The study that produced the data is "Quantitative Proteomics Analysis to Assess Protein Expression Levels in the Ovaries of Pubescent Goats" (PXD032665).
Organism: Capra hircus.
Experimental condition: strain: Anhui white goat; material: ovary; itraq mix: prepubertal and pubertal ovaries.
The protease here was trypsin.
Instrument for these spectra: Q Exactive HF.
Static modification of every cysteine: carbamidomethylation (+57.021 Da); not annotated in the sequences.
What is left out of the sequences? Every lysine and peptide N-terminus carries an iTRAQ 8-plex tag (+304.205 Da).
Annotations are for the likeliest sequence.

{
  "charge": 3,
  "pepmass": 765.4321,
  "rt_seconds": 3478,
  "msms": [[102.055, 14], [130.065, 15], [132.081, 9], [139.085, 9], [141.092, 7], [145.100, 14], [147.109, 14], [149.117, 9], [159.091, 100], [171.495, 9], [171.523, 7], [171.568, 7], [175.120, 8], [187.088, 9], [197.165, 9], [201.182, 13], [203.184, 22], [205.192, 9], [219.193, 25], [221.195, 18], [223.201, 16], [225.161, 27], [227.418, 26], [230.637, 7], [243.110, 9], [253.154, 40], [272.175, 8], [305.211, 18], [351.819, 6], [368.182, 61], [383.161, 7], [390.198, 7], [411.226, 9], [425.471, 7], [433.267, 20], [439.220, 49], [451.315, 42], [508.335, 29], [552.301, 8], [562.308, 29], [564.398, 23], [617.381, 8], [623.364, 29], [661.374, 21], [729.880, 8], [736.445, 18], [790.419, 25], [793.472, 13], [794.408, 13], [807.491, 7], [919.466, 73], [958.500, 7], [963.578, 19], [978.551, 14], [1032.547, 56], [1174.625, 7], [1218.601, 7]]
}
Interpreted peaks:
* 159.091 = Imm-W
* 919.466 = b5+
* 1032.547 = b6+
* 451.315 = y1+
* 623.364 = y8-NH3++
* 562.308 = b2+
* 790.419 = b4+
* 564.398 = y2+
* 661.374 = b3+
* 433.267 = b1+
* 963.578 = y6+
* 305.211 = intact tag
* 102.055 = Imm-E
* 793.472 = y4+
* 1218.601 = b7+
First choice: QEVEELWIGLNDLK (very strong, 99%)
PTMs: only the fixed ones | Backbone bonds with an ion: 11 of 13 | Residues the ladder does not order: G9-L10, N11-D12